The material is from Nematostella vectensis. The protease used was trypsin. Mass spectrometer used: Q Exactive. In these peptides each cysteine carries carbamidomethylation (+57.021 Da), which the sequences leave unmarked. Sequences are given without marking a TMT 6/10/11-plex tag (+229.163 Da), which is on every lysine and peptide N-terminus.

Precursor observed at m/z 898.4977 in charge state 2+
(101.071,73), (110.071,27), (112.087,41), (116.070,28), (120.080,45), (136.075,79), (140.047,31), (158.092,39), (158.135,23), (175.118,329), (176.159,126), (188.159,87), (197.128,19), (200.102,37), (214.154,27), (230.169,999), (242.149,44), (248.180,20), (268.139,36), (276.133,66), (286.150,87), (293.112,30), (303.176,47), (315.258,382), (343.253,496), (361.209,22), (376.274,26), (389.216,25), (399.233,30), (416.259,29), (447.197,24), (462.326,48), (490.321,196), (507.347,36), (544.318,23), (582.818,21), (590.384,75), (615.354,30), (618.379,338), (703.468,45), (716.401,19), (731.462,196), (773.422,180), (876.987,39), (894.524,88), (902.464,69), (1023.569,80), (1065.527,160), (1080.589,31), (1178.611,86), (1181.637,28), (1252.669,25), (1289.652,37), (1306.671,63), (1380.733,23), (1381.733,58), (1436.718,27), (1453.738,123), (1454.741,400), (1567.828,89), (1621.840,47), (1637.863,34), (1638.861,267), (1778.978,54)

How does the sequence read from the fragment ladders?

At charge 2+, a precursor m/z of 898.4977 gives a neutral mass of 1794.981 Da.

In the y series, reading runs from the C-terminus and begins at water plus a proton (19.018):
y1 175.118: +156.100 = R
y2 303.176: +128.058 = Q
y3 416.259: +113.083 = L/I
y4 544.318: +128.059 = Q
y5 615.354: +71.036 = A
y6 716.401: +101.047 = T
y7 773.422: +57.021 = G
y8 902.464: +129.042 = E
y9 1065.527: +163.063 = Y
y10 1178.611: +113.084 = L/I
y11 1306.671: +128.060 = Q
y12 1453.738: +147.067 = F
Last y ion to whole peptide (MH+): 342.25 = L/I with the terminal +229.16

Reading the b ions from the N-terminus, with a proton (1.007) as the start:
b1 343.253: +342.246 = L/I with the terminal +229.16
b2 490.321: +147.068 = F
b3 618.379: +128.058 = Q
b4 731.462: +113.083 = L/I
b5 894.524: +163.062 = Y
b6 1023.569: +129.045 = E
b7 1080.589: +57.020 = G
b8 1181.637: +101.048 = T
b9 1252.669: +71.032 = A
b10 1380.733: +128.064 = Q
Mass difference, last b ion to MH+ minus H2O: 397.24 = a gap of unknown composition

Match: IFQIYEGTAQIQR, calculated mass 1794.983 Da. The masses do not tell L from I, so that choice is not read from the ladders.

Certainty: confident
Interpreted peaks:
mz,ion
230.169,intact tag
343.253,b(1)
315.258,a(1)
618.379,b(3)
175.118,y(1)
490.321,b(2)
731.462,b(4)
773.422,y(7)
1065.527,y(9)
1453.738,y(12)
894.524,b(5)
286.150,y(2)-NH3
1178.611,y(10)
1023.569,b(6)
136.075,imm(Y)
590.384,a(3)
101.071,imm(Q)
902.464,y(8)
276.133,int FQ
1306.671,y(11)
462.326,a(2)
303.176,y(2)
120.080,imm(F)
703.468,a(4)
242.149,int QI
112.087,imm(R-NH3)
158.092,y(1)-NH3
1289.652,y(11)-NH3
200.102,int AQ
1080.589,b(7)
293.112,int YE
399.233,y(3)-NH3
615.354,y(5)
416.259,y(3)
1181.637,b(8)
1436.718,y(12)-NH3
214.154,int QI-CO
1252.669,b(9)
389.216,int FQI
544.318,y(4)
1380.733,b(10)
716.401,y(6)